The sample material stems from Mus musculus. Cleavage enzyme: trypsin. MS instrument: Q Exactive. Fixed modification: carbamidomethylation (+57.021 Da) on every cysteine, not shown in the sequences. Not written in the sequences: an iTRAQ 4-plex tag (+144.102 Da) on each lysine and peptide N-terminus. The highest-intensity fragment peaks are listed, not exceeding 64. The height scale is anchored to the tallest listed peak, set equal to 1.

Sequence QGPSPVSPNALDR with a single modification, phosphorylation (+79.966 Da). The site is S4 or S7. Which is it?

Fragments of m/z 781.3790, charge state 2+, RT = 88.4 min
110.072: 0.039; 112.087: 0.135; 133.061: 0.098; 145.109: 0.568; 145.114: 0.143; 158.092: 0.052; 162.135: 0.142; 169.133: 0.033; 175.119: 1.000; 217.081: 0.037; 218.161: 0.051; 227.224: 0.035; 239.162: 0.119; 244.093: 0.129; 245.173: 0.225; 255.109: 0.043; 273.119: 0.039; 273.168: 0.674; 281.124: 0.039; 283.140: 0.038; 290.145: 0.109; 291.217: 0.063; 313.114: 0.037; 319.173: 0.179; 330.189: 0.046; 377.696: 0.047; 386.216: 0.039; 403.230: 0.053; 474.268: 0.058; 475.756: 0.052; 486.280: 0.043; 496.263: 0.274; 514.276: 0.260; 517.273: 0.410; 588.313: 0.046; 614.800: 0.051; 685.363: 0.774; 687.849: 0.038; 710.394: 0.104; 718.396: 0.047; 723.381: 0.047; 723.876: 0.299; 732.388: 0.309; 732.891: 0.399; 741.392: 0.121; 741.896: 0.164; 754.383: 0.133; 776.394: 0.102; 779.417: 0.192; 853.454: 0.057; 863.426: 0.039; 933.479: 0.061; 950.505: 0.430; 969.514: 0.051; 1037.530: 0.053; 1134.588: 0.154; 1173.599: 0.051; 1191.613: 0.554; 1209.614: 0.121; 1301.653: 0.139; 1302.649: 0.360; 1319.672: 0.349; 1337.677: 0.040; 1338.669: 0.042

The answer is S7, corresponding to QGPSPVS[+79.9663]PNALDR. Agreement with b4 at 514.276 and b6 at 710.394 is found for S7 but not for S4.

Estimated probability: 99%
Peaks accounted for:
175.12 y1 +R
290.15 y2 +D
403.23 y3 +L
474.27 y4 +A
588.31 y5 +N
685.36 y6 +P
273.17 b1 +Q
330.19 b2 +G
514.28 b4 +PS
710.39 b6 +PV
158.09 y1-NH3
273.12 y2-NH3
754.38 y7-H3PO4
377.70 y7-H3PO4(2+)
853.45 y8-H3PO4
950.51 y9-H3PO4
475.76 y9-H3PO4(2+)
1037.53 y10-H3PO4
1134.59 y11-H3PO4
1191.61 y12-H3PO4
496.26 b4-H2O
779.42 b7-H3PO4
245.17 a1
486.28 a4
732.39 p-H3PO4(2+)
283.14 internal-PNA
112.09 Imm-R-NH3
145.11 tag ion
732.89 p-H3PO4(2+)+i